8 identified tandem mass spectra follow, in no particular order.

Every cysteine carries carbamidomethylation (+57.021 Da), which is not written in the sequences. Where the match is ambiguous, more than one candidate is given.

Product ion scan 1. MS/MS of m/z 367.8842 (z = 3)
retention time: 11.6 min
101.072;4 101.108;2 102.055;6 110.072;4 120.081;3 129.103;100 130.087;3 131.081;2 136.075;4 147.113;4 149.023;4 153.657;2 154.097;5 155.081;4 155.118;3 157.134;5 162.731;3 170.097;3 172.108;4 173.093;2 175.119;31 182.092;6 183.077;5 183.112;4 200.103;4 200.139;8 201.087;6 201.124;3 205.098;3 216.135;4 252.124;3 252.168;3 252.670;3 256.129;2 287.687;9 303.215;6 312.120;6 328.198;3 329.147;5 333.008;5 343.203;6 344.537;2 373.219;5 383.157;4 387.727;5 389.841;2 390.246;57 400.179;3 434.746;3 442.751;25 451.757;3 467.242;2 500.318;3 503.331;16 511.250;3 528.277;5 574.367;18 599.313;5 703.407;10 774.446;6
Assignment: AKQAEAISKR
Reliability: firm, 99%
Elemental formula: C46H84N16O15; Theoretical neutral mass: 1100.6302 Da; Error: +0.5 ppm; Protein's organism: Homo sapiens
Fragment ions: 101.072 [Imm-Q] | 101.108 [Imm-K] | 102.055 [Imm-E] | 172.108 [int QA-CO] | 173.093 [int AE-CO] | 175.119 [y1+] | 183.077 [int AE-H2O] | 183.112 [b2-NH3+] | 200.103 [int QA] | 200.139 [b2+] | 201.087 [int AE] | 201.124 [int IS] | 216.135 [int SK] | 252.168 [y4++] | 256.129 [b5-NH3++] | 287.687 [y5++] | 303.215 [y2+] | 328.198 [b3+] | 329.147 [int QAE] | 343.203 [y6-H2O++] | 373.219 [y3-NH3+] | 387.727 [y7++] | 390.246 [y3+] | 442.751 [y8-H2O++] | 451.757 [y8++] | 503.331 [y4+] | 511.250 [b5-NH3+] | 528.277 [b5+] | 574.367 [y5+] | 599.313 [b6+] | 703.407 [y6+] | 774.446 [y7+]

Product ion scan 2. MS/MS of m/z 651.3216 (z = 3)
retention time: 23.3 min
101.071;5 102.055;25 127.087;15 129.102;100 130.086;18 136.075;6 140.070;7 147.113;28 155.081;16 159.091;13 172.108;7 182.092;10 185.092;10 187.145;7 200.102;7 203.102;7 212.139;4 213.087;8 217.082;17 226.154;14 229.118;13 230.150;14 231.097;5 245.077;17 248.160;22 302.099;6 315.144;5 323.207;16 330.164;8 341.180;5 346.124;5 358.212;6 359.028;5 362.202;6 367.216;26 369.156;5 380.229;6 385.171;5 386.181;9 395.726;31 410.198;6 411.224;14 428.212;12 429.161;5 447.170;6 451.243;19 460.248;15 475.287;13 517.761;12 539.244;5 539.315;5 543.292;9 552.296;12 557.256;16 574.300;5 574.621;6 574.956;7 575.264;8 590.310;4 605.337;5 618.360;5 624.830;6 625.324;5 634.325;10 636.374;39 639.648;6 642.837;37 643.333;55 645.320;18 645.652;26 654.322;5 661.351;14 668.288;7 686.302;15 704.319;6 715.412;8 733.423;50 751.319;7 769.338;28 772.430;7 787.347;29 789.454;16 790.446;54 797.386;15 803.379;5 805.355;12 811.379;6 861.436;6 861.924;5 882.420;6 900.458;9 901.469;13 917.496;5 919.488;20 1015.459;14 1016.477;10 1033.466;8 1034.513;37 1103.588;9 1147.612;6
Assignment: ETKSEETLDEGPPKYTK
Reliability: firm, 99%
Elemental formula: C84H134N20O33; Theoretical neutral mass: 1950.9422 Da; Error: +0.4 ppm; Protein's organism: Homo sapiens
Fragment ions: 102.055 [a1+] | 127.087 [int GP-CO] | 129.102 [y1-H2O+] | 130.086 [y1-NH3+] | 136.075 [Imm-Y] | 147.113 [y1+] | 155.081 [int GP] | 203.102 [a2+] | 213.087 [b2-H2O+] | 217.082 [int SE] | 226.154 [int PK] | 229.118 [int LD] | 230.150 [y2-H2O+] | 231.097 [b2+] | 245.077 [int DE] | 248.160 [y2+] | 302.099 [int DEG] | 323.207 [int PPK] | 330.164 [int TLD] | 341.180 [b3-H2O+] | 346.124 [int SEE] | 358.212 [y6-H2O++] | 367.216 [y6++] | 380.229 [int GPPK] | 395.726 [y7++] | 411.224 [y3+] | 428.212 [b4-H2O+] | 447.170 [int SEET] | 451.243 [y8-H2O++] | 460.248 [y8++] | 517.761 [y9++] | 539.315 [y4+] | 557.256 [b5-H2O+] | 574.300 [y10++] | 574.621 [y15+++] | 574.956 [y15+++ iso1] | 575.264 [b5+] | 618.360 [y5-H2O+] | 624.830 [y11++] | 636.374 [y5+] | 645.320 [prec-H2O+++] | 645.652 [prec-NH3+++] | 686.302 [b6-H2O+] | 715.412 [y6-H2O+] | 733.423 [y6+] | 772.430 [y7-H2O+] | 787.347 [b7-H2O+] | 790.446 [y7+] | 797.386 [y14++] | 805.355 [b7+] | 861.436 [y15++] | 901.469 [y8-H2O+] | 919.488 [y8+] | 1015.459 [b9-H2O+] | 1033.466 [b9+] | 1034.513 [y9+]

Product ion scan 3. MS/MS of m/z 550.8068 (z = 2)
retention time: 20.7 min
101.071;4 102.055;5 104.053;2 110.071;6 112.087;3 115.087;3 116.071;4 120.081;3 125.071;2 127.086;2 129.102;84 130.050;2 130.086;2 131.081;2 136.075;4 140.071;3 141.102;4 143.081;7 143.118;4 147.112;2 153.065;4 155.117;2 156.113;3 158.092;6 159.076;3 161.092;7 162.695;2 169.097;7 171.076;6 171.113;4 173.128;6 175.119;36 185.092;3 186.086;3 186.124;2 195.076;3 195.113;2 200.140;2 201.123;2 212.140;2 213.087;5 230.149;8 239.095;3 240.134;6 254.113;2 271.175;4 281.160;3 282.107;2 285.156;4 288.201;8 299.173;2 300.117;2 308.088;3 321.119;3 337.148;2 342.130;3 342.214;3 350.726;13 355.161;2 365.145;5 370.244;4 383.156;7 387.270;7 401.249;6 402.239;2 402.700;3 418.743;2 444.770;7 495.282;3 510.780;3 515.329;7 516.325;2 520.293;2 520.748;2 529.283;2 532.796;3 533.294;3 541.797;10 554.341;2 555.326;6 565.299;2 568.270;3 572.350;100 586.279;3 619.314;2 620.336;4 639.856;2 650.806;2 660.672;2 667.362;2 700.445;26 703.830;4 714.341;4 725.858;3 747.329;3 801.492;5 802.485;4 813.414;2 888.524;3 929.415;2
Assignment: [-17.0265]-QTSTKGQVLR
Reliability: firm, 99%
Elemental formula: C46H81N15O16; Theoretical neutral mass: 1099.5986 Da; Error: +0.4 ppm; Protein's organism: Homo sapiens
Fragment ions: 101.071 [Imm-Q] | 112.087 [Imm-R-NH3] | 158.092 [y1-NH3+] | 175.119 [y1+] | 185.092 [a2+] | 186.086 [int GQ] | 186.124 [int KG] | 195.076 [b2-H2O+] | 212.140 [int TK-H2O] | 213.087 [b2+] | 230.149 [int TK] | 271.175 [y2-NH3+] | 282.107 [b3-H2O+] | 285.156 [int GQV] | 288.201 [y2+] | 300.117 [b3+] | 342.214 [y6-NH3++] | 350.726 [y6++] | 370.244 [y3-NH3+] | 383.156 [b4-H2O+] | 387.270 [y3+] | 401.249 [y7++] | 444.770 [y8++] | 515.329 [y4+] | 541.797 [prec-H2O++] | 555.326 [y5-NH3+] | 568.270 [b6-H2O+] | 572.350 [y5+] | 586.279 [b6+] | 700.445 [y6+] | 714.341 [b7+] | 801.492 [y7+] | 813.414 [b8+] | 888.524 [y8+]

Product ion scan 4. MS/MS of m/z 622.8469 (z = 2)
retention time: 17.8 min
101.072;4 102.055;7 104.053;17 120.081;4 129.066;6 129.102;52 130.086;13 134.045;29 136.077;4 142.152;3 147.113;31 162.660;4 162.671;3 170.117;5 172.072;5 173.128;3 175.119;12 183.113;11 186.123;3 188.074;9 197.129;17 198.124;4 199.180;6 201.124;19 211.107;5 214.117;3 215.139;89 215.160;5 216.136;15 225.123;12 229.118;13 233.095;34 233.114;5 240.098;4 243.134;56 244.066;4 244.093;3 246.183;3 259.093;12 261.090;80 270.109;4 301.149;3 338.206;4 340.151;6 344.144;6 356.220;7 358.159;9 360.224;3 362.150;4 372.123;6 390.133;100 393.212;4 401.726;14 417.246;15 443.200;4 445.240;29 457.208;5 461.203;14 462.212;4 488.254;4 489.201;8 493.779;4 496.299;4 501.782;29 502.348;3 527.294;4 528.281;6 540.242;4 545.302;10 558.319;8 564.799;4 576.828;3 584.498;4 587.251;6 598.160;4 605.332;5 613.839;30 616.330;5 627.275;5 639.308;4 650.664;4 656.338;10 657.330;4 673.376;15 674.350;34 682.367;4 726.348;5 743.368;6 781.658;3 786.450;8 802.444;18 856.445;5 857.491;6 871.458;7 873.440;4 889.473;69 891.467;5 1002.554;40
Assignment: EIISKEQGNVK
Reliability: firm, 99%
Elemental formula: C53H93N15O19; Theoretical neutral mass: 1243.6772 Da; Error: +1.6 ppm; Protein's organism: Homo sapiens
Fragment ions: 101.072 [Imm-Q] | 102.055 [a1+] | 129.102 [y1-H2O+] | 130.086 [y1-NH3+] | 147.113 [y1+] | 172.072 [int GN] | 173.128 [int IS-CO] | 183.113 [int IS-H2O] | 186.123 [int NV-CO] | 198.124 [int SK-H2O] | 201.124 [int IS] | 214.117 [int NV] | 215.139 [a2+] | 216.136 [int SK] | 225.123 [b2-H2O+] | 243.134 [b2+] | 246.183 [y2+] | 338.206 [b3-H2O+] | 356.220 [b3+] | 360.224 [y3+] | 393.212 [y7-NH3++] | 401.726 [y7++] | 417.246 [y4+] | 445.240 [y8++] | 501.782 [y9++] | 528.281 [y5-NH3+] | 545.302 [y5+] | 558.319 [y10++] | 613.839 [prec-H2O++] | 656.338 [y6-H2O+] | 657.330 [y6-NH3+] | 674.350 [y6+] | 682.367 [b6-H2O+] | 802.444 [y7+] | 871.458 [y8-H2O+] | 889.473 [y8+] | 1002.554 [y9+]

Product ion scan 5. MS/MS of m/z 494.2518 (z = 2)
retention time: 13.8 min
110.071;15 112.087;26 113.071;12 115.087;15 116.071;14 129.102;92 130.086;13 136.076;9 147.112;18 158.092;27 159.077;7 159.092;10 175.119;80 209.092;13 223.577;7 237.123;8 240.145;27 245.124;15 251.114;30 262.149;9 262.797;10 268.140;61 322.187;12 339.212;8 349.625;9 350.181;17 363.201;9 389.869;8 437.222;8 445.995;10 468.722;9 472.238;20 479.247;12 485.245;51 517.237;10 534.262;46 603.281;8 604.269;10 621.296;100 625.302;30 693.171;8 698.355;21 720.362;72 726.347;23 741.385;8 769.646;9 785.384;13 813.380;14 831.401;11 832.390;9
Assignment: [-17.0265]-QRVSGNTSR
Reliability: firm, 99%
Elemental formula: C38H66N16O15; Theoretical neutral mass: 986.4894 Da; Error: -0.3 ppm; Protein's organism: Homo sapiens
Fragment ions: 112.087 [Imm-R-NH3] | 158.092 [y1-NH3+] | 175.119 [y1+] | 240.145 [a2+] | 245.124 [y2-NH3+] | 251.114 [b2-NH3+] | 262.149 [y2+] | 268.140 [b2+] | 339.212 [a3+] | 350.181 [b3-NH3+] | 363.201 [y3+] | 437.222 [b4-NH3+] | 485.245 [prec-H2O++] | 517.237 [y5-NH3+] | 534.262 [y5+] | 603.281 [y6-H2O+] | 604.269 [y6-NH3+] | 621.296 [y6+] | 625.302 [b6+] | 698.355 [a7+] | 720.362 [y7+] | 726.347 [b7+] | 785.384 [a8+] | 813.380 [b8+]

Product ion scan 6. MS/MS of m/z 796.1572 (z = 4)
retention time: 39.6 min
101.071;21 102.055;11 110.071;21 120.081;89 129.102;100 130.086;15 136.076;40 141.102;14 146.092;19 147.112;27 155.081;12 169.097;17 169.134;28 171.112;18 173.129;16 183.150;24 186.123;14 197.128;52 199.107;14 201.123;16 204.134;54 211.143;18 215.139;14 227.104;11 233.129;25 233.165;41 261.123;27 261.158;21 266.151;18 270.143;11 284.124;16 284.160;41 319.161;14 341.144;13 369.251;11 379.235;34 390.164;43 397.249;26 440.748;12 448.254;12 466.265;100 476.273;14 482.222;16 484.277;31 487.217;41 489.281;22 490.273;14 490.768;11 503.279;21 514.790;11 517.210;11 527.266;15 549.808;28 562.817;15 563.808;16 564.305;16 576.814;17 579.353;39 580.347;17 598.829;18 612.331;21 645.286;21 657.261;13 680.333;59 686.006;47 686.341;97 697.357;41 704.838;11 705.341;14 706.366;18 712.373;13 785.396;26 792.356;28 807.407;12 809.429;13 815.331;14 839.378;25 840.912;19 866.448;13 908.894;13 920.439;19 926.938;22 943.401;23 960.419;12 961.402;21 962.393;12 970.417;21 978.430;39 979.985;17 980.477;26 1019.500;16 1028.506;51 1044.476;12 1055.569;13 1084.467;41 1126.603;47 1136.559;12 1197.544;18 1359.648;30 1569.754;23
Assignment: FLEHKGPVFAPPYEPLPENVKFYYDGK
Reliability: firm, 99%
Elemental formula: C155H217N33O40; Theoretical neutral mass: 3180.5961 Da; Error: +1.1 ppm; Protein's organism: Homo sapiens
Fragment ions: 102.055 [Imm-E] | 110.071 [Imm-H] | 120.081 [Imm-F] | 129.102 [y1-H2O+] | 130.086 [y1-NH3+] | 136.076 [Imm-Y] | 147.112 [y1+] | 186.123 [y2-H2O+] | 204.134 [y2+] | 233.165 [a2+] | 261.158 [b2+] | 266.151 [int APP] | 319.161 [y3+] | 341.144 [int PEN] | 390.164 [int PYE] | 482.222 [y4+] | 487.217 [int PPYE] | 489.281 [int NVKF] | 527.266 [b4+] | 563.808 [b10++] | 564.305 [b10++ iso1] | 612.331 [b11++] | 645.286 [y5+] | 680.333 [y11++] | 686.006 [y17+++] | 686.341 [y17+++ iso1] | 697.357 [int PPYEPL] | 712.373 [b6+] | 785.396 [y13++] | 792.356 [y6+] | 809.429 [b7+] | 840.912 [y14-H2O++] | 920.439 [y7+] | 979.985 [y16++] | 1019.500 [y8+] | 1028.506 [y17++] | 1055.569 [b9+] | 1126.603 [b10+] | 1359.648 [y11+]

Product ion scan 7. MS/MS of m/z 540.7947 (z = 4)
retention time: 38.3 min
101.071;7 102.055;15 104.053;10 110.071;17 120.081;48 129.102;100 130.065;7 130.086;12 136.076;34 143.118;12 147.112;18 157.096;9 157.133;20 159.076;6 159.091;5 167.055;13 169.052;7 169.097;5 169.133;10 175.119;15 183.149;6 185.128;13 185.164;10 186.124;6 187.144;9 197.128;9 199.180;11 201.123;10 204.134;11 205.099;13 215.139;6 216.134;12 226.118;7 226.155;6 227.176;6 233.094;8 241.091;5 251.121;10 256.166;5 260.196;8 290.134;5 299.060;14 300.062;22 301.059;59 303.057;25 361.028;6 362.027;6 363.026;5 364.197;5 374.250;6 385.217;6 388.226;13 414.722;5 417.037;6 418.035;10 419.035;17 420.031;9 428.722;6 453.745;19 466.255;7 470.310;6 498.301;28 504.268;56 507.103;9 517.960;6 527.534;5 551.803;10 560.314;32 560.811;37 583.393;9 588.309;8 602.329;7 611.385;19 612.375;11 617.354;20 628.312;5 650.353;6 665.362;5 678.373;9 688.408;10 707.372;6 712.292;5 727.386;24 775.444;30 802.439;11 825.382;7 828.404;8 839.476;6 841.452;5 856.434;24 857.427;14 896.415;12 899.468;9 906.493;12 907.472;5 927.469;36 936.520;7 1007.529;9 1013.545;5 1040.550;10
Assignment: VIRGWDEALLTMSKGEKAR
Reliability: firm, 99%
Elemental formula: C94H158N28O28S; Theoretical neutral mass: 2159.1521 Da; Error: -1.1 ppm; Protein's organism: Homo sapiens
Fragment ions: 102.055 [Imm-E] | 104.053 [Imm-M] | 159.091 [Imm-W] | 175.119 [y1+] | 185.164 [a2+] | 364.197 [b6++] | 374.250 [y3+] | 388.226 [y7++] | 428.722 [b7++] | 453.745 [y8++] | 504.268 [y9++] | 551.803 [y10-H2O++] | 560.314 [y5+] | 560.811 [y10++] | 617.354 [y11++] | 688.408 [y6+] | 727.386 [b6+] | 775.444 [y7+] | 856.434 [b7+] | 899.468 [a8+] | 906.493 [y8+] | 927.469 [b8+] | 1007.529 [y9+] | 1040.550 [b9+]

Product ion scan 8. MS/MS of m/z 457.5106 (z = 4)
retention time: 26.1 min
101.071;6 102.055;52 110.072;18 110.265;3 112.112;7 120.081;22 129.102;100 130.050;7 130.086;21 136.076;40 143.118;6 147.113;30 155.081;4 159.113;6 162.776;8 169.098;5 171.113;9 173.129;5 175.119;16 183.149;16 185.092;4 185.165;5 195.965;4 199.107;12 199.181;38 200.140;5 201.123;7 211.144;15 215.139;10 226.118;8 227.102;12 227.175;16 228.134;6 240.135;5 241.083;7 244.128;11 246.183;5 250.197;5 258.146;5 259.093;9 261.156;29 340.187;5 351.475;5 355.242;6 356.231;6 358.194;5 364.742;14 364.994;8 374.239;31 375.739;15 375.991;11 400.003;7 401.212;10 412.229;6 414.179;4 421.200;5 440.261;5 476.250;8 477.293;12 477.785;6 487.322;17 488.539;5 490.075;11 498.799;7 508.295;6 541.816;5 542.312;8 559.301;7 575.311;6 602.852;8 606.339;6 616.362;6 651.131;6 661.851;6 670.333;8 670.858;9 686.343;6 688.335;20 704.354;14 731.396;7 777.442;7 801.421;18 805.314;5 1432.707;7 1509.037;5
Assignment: KKGAKLTPEEEEILNK
Reliability: firm, 99%
Elemental formula: C80H139N21O27; Theoretical neutral mass: 1826.0149 Da; Error: -0.9 ppm; Protein's organism: Homo sapiens
Fragment ions: 102.055 [Imm-E] | 129.102 [b2++] | 130.086 [y1-NH3+] | 147.113 [y1+] | 244.128 [y2-NH3+] | 261.156 [y2+] | 355.242 [b7-H2O++] | 356.231 [y3-H2O+] | 374.239 [y3+] | 477.293 [b9++] | 487.322 [y4+] | 541.816 [b10++] | 606.339 [b11++] | 616.362 [y5+] | 661.851 [b12-H2O++] | 670.858 [b12++]

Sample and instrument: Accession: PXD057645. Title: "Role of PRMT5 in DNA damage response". In terms of species, the sample is from Homo sapiens. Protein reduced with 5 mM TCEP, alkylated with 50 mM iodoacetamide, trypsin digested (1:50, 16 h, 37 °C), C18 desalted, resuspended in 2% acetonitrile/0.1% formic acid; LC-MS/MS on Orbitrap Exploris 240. Peptides were produced with trypsin as the protease. Which instrument and fragmentation? Orbitrap Exploris 240 and HCD.